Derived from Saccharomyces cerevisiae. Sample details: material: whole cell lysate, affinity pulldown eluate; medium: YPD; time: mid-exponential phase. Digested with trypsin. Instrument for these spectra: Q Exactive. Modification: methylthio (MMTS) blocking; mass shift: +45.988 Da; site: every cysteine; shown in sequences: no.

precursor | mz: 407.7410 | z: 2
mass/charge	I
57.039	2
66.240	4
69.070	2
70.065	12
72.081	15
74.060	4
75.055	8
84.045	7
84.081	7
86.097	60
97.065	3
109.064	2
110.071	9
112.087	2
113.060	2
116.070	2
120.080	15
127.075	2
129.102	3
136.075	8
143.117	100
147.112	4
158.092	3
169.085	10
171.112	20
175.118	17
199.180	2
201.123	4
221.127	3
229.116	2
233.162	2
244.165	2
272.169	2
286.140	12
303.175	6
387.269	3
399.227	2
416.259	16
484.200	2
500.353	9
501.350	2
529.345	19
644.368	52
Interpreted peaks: 175.118 [y1], 303.175 [y2], 416.259 [y3], 529.345 [y4], 644.368 [y5], 171.112 [b2], 286.140 [b3], 399.227 [b4], 158.092 [y1-17], 143.117 [a2], 201.123 [ID-28 internal], 229.116 [ID internal], 84.045 [immonium Q-17], 86.097 [immonium L/I], 112.087 [immonium R-17]
Assignment: GIDLLQR
Confidence in the match: very likely, 95%
Mods: none
Molecular formula: C35H63N11O11
Share of listed intensity explained: 69%
Bond coverage: 5 of 6
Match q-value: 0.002
Protein: Mitogen-activated protein kinase FUS3 (FUS3, P16892)
Residues: 282-288
Residues the ladder does not order: G1-I2